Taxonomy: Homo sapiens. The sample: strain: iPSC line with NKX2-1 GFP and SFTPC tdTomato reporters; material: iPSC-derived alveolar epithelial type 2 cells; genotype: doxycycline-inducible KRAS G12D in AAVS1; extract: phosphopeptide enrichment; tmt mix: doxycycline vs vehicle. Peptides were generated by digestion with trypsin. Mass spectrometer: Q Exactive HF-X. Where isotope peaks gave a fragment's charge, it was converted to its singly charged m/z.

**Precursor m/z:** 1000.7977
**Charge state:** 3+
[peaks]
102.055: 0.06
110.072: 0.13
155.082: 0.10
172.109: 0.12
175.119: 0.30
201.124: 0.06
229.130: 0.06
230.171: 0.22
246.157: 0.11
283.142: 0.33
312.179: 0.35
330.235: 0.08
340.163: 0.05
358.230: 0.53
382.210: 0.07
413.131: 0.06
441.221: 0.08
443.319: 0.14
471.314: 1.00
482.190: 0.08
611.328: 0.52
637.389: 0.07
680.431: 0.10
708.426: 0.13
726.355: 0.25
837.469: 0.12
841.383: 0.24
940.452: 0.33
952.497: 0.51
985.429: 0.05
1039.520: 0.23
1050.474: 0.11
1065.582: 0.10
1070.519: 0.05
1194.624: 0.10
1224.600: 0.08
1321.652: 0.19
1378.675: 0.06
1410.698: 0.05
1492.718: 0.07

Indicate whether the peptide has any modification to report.
Yes. To report: a TMT 6/10/11-plex tag on the N-terminus and phosphorylation on S4.

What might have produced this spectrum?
{"(+229.16)-QIPS(+79.97)AEDLETDGGGPGQVVDDGLEHR": "secure"}

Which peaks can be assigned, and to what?
102.055: E immonium, 110.072: H immonium, 155.082: internal GP, 175.119: y1, 230.171: intact tag, 283.142: internal PGQ, 312.179: y2, 330.235: a1, 340.163: internal GPGQ, 358.230: b1, 382.210: internal PGQV, 441.221: y3, 443.319: a2, 471.314: b2, 611.328: y5, 637.389: b4-H3PO4, 708.426: b5-H3PO4, 726.355: y6, 837.469: b6-H3PO4, 841.383: y7, 940.452: y8, 952.497: b7-H3PO4, 1039.520: y9, 1050.474: b7, 1065.582: b8-H3PO4, 1194.624: b9-H3PO4, 1224.600: y11, 1321.652: y12, 1378.675: y13, 1410.698: b11-H3PO4, 1492.718: y15

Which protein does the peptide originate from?
Histone deacetylase 7 (HDAC7, Q8WUI4), residues 402 to 427.